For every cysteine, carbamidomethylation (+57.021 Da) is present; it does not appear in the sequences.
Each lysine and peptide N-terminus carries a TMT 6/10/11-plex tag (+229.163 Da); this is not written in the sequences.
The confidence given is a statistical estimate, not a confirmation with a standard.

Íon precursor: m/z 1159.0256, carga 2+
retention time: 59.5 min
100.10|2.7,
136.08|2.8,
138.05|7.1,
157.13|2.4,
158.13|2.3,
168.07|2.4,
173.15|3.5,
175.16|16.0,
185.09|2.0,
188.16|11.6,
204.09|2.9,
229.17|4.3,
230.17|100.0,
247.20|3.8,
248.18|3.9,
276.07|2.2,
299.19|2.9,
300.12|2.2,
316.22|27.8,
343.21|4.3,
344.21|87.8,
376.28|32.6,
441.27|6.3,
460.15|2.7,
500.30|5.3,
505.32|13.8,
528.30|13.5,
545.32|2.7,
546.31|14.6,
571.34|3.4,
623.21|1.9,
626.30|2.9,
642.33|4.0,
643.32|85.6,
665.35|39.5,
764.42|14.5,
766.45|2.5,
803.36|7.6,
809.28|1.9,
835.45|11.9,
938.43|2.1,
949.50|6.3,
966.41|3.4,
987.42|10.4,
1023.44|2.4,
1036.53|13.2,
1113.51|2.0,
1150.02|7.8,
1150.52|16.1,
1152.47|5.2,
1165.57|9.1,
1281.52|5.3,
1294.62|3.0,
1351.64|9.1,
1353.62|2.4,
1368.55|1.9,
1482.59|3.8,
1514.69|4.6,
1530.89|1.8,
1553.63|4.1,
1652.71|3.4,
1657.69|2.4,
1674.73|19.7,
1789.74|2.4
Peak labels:
136.08  imm Y
185.09  int(PS)
230.17  tag ion
276.07  int(N[Deamidated]C)
300.12  int(PSN[Deamidated])
316.22  a1
344.21  b1
376.28  y1
441.27  b2
460.15  int(PSN[Deamidated]C)
500.30  a3
505.32  y2
528.30  b3
623.21  int(PSN[Deamidated]CY)
626.30  b4-NH3
643.32  b4
665.35  y3
764.42  y4
803.36  b5
835.45  y5
949.50  y6
966.41  b6
987.42  y15++
1023.44  b7
1036.53  y7
1150.02  precursor-H2O++
1150.52  precursor-NH3++
1152.47  b8
1165.57  y8
1281.52  b9
1294.62  y9
1351.64  y10
1368.55  b10
1482.59  b11
1514.69  y11
1553.63  b12
1652.71  b13
1657.69  y12-NH3
1674.73  y12
1789.74  y13
Call: NPSN[Deamidated]CYGEESNAVCEK 99%
Calculated mass: 2316.0404 Da; Cleavages seen: 15 of 15; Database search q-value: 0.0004; From protein: Alpha-2-macroglobulin (A2M, Q7SIH1); Protein's organism: Bos taurus; Precursor neutral mass: 2316.037 Da; Residues the ladder does not order: none

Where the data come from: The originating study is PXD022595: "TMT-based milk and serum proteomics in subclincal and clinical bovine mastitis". The specimen is from Bos taurus. Conditions of this sample: material: serum. Proteolytic enzyme: trypsin. Tandem mass spectra were obtained on Q Exactive.